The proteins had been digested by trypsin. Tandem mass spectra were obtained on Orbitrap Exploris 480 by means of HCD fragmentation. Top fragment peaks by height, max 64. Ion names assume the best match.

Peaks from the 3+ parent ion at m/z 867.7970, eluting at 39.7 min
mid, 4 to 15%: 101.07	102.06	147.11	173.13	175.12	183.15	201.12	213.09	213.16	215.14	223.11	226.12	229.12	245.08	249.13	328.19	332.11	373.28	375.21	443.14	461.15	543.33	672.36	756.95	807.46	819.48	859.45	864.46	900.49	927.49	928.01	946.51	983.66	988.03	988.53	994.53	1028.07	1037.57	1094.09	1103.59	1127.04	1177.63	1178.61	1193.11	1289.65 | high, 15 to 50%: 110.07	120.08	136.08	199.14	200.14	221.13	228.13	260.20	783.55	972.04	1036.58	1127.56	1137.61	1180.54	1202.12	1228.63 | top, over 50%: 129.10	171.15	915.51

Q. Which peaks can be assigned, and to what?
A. 147.11 y1 +K | 260.20 y2 +I | 373.28 y3 +I | 783.55 y7 | 983.66 y9 +SL | 756.95 y14^2 | 807.46 y15^2 +T | 915.51 y17^2 +SE | 972.04 y18^2 +I | 1036.58 y19^2 +E | 1094.09 y20^2 +D | 1137.61 y21^2 +S | 1202.12 y22^2 +E | 199.14 b2 +VV | 328.19 b3 +E | 129.10 y1-H2O | 1028.07 y19-NH3^2 | 1193.11 y22-H2O^2 | 171.15 a2 | 173.13 internal IS-CO | 201.12 internal IS | 229.12 internal VE | 245.08 internal DE | 332.11 internal ESD | 461.15 internal ESDE | 102.06 imm E | 110.07 imm H | 120.08 imm F

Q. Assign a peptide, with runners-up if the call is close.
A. VVESDEISETGFSTHSLPLSIIIK - 0.99

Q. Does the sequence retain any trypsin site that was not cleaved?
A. It has none.

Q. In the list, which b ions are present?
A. b2 and b3.

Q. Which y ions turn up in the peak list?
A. y1, y2, y3, y7, y9, y14, y15, y17, y18, y19, y20, y21 and y22.